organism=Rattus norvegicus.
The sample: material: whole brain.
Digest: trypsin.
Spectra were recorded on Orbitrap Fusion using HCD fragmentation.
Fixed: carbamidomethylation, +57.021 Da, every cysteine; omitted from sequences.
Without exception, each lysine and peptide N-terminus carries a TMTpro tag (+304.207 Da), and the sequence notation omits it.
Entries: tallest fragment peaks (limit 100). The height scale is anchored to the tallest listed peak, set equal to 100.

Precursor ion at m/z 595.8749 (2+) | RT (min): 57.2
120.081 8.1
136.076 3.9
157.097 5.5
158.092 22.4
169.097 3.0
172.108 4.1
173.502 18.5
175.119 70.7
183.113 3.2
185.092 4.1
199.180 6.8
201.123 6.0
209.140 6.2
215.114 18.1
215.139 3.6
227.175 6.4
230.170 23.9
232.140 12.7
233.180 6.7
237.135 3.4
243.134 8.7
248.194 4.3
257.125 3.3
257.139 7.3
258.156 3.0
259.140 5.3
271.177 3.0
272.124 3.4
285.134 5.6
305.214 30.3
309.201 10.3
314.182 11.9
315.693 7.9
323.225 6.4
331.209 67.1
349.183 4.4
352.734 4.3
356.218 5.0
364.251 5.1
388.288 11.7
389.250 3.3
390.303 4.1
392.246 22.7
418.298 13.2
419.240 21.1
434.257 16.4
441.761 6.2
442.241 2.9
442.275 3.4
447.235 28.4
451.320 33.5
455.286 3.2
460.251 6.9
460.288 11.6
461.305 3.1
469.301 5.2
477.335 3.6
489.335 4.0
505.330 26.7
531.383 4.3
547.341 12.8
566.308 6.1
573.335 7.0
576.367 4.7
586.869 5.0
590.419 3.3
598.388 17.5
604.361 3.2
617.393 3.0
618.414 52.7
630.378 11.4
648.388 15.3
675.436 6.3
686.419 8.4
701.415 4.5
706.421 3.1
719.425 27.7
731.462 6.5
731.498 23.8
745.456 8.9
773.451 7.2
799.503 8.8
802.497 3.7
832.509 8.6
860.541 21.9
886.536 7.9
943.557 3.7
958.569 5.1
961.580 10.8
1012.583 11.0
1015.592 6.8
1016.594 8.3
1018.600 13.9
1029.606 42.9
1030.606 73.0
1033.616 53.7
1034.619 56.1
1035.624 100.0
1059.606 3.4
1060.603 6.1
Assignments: 175.119 y1, 232.140 y2, 331.209 y3, 460.251 y4, 573.335 y5, 686.419 y6, 799.503 y7, 392.246 b1, 505.330 b2, 618.414 b3, 731.498 b4, 860.541 b5, 158.092 y1-NH3, 215.114 y2-NH3, 314.182 y3-NH3, 442.241 y4-H2O, 364.251 a1, 477.335 a2, 590.419 a3, 586.869 precursor-H2O++, 356.218 int LLE, 455.286 int LLEV, 469.301 int LLLE, 305.214 intact tag
Plausible peptides:
1. SLLLEVGR (0.99)
Modifications: only the fixed ones
Calculated mass: 1189.7355 Da
Precursor mass error: -0.2 ppm
Share of listed intensity explained: 33%
Backbone bonds with an ion: 7 of 7
Protein match: Mitochondrial S-adenosylmethionine carrier protein (Slc25a26, A0A8I6AAR8)
Position in protein: 264-271
Precursor neutral mass: 1189.735 Da
Residues the ladder does not order: none